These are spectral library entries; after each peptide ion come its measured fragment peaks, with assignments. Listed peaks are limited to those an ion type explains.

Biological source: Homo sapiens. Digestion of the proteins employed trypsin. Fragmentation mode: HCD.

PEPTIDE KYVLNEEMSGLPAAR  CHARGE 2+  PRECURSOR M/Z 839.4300
136.076  15 Imm-Y
158.092  4 y1-NH3
171.113  4 internal GL
175.119  28 y1
185.165  5 internal VL-CO
213.160  5 internal VL
228.135  7 internal LN
235.144  10 internal YV-CO
240.134  4 internal PAA
244.093  5 internal NE
246.156  6 y2
263.139  12 internal YV
264.171  7 a2
274.155  10 b2-H2O
275.138  12 b2-NH3
292.166  16 b2
317.192  4 y3
327.202  3 internal VLN
357.176  4 internal LNE
363.240  13 a3
373.136  3 internal NEE
373.225  23 b3-H2O
374.211  6 b3-NH3
376.222  4 internal YVL
391.235  36 b3
397.219  16 y4-NH3
414.246  73 y4
456.247  7 internal VLNE
476.324  13 a4
486.310  5 b4-H2O
504.320  28 b4
527.331  8 y5
584.352  27 y6
601.335  15 b5-NH3
618.360  6 b5
671.384  44 y7
730.376  6 b6-NH3
747.404  9 b6
802.426  51 y8
830.927  25 precursor-NH3++
859.426  4 b7-NH3
876.445  8 b7
913.459  6 y9-H2O
931.468  65 y9
1007.488  6 b8
1042.504  6 y10-H2O
1060.510  54 y10
1094.518  5 b9
1151.539  3 b10
1156.544  3 y11-H2O
1157.526  12 y11-NH3
1174.553  100 y11
1236.623  5 a11
1264.629  16 b11
1270.602  6 y12-NH3
1287.636  97 y12
1386.706  60 y13
1549.765  25 y14
Confidence in the match: probable